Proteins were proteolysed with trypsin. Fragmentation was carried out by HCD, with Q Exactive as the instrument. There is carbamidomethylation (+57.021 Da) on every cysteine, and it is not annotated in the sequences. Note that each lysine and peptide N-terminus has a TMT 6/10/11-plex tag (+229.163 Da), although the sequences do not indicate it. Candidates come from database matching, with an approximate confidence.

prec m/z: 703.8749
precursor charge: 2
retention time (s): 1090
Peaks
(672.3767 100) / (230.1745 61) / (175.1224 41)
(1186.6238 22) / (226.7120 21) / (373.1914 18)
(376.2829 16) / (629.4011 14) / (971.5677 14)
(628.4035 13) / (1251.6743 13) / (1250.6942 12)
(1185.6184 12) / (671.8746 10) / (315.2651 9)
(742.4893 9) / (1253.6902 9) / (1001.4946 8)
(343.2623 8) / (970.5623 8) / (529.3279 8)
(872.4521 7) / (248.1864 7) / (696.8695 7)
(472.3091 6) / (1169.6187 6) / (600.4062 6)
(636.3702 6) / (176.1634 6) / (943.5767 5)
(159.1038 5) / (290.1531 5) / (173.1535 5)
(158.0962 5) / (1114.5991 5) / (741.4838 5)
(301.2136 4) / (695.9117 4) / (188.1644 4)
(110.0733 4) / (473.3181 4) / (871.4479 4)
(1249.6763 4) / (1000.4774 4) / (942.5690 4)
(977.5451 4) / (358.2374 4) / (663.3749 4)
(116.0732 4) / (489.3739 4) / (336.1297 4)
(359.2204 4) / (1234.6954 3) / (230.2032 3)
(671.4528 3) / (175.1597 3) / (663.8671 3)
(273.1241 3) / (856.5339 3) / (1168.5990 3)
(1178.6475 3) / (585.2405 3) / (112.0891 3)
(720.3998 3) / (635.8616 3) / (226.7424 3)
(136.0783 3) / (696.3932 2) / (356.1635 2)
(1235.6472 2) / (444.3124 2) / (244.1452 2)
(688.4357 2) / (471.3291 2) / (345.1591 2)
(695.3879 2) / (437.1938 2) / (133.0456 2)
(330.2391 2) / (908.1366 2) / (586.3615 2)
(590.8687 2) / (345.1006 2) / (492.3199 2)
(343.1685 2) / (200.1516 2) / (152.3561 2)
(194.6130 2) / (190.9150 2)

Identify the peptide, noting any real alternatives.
{"LEGVINDM(ox)DR": 0.99}

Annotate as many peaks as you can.
112.09 imm. R-NH3 | 158.10 y1-NH3+ | 175.12 y1+ | 230.17 whole tag | 273.12 y2-NH3+ | 290.15 y2+ | 315.27 a1+ | 343.26 b1+ | 373.19 y3-CH4SO+ | 437.19 y3+ | 444.31 a2+ | 472.31 b2+ | 473.32 b2+ iso1 | 529.33 b3+ | 600.41 a4+ | 628.40 b4+ | 671.87 precursor-CH4SO++ | 741.48 b5+ | 871.45 y8-CH4SO+ | 942.57 a7+ | 970.56 b7+

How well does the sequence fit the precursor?
A theoretical m/z of 703.8610 puts the error at +19.8 ppm.

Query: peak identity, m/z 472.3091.
The identity of the m/z 472.3091 peak is b2+: the first 2 residues (LE), charge 1+.

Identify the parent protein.
Eukaryotic translation initiation factor 3 subunit L (Q8H152), residues 501 to 510; it is shared, with other genes numbering 7.